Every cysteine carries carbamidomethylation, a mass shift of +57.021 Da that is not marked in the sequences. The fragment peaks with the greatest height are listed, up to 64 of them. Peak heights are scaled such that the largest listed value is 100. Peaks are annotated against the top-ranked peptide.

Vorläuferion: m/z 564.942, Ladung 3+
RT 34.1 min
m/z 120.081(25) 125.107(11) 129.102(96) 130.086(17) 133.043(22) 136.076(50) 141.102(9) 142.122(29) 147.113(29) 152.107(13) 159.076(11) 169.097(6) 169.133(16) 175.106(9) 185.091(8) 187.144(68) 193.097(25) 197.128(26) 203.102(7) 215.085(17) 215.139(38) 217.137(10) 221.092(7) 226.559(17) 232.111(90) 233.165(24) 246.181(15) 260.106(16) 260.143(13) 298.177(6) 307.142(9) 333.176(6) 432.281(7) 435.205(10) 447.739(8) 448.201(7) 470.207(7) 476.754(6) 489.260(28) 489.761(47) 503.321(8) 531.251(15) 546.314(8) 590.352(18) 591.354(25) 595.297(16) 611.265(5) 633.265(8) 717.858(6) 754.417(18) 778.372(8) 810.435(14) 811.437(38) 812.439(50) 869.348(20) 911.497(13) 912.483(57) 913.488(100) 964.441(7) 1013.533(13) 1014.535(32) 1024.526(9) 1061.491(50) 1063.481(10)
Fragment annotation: 147.113 (y1), 435.205 (y3), 778.372 (y6), 964.441 (y8), 1061.491 (y9), 531.251 (y9++), 595.297 (y10++), 260.106 (b2), 129.102 (y1-H2O), 130.086 (y1-NH3), 133.043 (a1), 232.111 (a2)
Plausible peptides:
* CVIMKPGETIECQK, probability 99%
Mods: only the fixed ones
Formula: C70H121N19O23S3
Backbone bonds with an ion: 7 of 13
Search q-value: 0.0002
Source protein: UPF0173 metal-dependent hydrolase Ferpe_0911 (Ferpe_0911, H9UBX9)
Location: 215-228
Species: Fervidobacterium pennivorans
Neutral mass: 1691.804 Da
Residues the ladder does not order: C1-V2, I3-M4, G7-E8, T9-E11, C12-Q13

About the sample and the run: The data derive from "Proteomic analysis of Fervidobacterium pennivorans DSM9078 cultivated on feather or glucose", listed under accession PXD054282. organism=Fervidobacterium pennivorans DSM 9078. Sample conditions: strain: DSM 9078; genome: CP003260. Digestion: trypsin. Instrument of acquisition: Orbitrap Exploris 480.